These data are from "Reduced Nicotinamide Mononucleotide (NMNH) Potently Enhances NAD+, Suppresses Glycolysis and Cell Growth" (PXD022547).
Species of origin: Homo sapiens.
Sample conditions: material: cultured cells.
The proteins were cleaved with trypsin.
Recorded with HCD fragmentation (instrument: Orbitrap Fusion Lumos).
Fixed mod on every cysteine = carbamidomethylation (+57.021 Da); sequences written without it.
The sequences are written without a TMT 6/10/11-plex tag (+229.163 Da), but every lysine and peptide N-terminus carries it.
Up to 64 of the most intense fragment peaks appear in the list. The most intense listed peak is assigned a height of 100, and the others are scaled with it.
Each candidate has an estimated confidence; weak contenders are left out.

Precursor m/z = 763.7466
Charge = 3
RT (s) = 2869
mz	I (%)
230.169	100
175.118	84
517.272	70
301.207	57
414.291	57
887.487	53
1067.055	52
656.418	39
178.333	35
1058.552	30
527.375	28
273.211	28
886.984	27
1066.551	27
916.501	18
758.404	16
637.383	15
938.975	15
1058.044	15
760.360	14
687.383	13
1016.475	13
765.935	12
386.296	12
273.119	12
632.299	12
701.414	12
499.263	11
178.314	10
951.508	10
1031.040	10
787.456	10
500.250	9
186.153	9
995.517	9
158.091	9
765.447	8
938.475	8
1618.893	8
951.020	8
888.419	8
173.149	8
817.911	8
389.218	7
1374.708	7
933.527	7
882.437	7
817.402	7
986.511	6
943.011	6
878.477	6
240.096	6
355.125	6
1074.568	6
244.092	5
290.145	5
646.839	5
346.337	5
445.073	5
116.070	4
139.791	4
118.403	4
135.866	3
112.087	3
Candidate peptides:
- ALIEMEKQQQDQVDR (confidence 99%)
PTMs: only the fixed ones
Chemical formula: C91[13C]8H167N25[15N]2O32S
Mass error: -0.9 ppm
Protein: Non-POU domain-containing octamer-binding protein (NONO, Q15233)
Organism: Homo sapiens
Order not fixed by the main ion series: none
Explained peaks: 112.087 (immonium R-NH3), 158.091 (y1-NH3+), 175.118 (y1+), 230.169 (whole tag), 244.092 (QD internal), 273.119 (y2-NH3+), 273.211 (a1+), 290.145 (y2+), 301.207 (b1+), 386.296 (a2+), 389.218 (y3+), 414.291 (b2+), 499.263 (y4-H2O+), 500.250 (y4-NH3+), 517.272 (y4+), 527.375 (b3+), 632.299 (y5+), 637.383 (b7++), 656.418 (b4+), 701.414 (b8++), 760.360 (y6+), 765.447 (b9++), 787.456 (b5+), 817.402 (y11++), 817.911 (y11++ isotope), 878.477 (b11-NH3++), 886.984 (b11++), 887.487 (b11++ isotope), 888.419 (y7+), 916.501 (b6+), 938.475 (y13++), 938.975 (y13++ isotope), 951.020 (b12++), 986.511 (y14-NH3++), 1016.475 (y8+)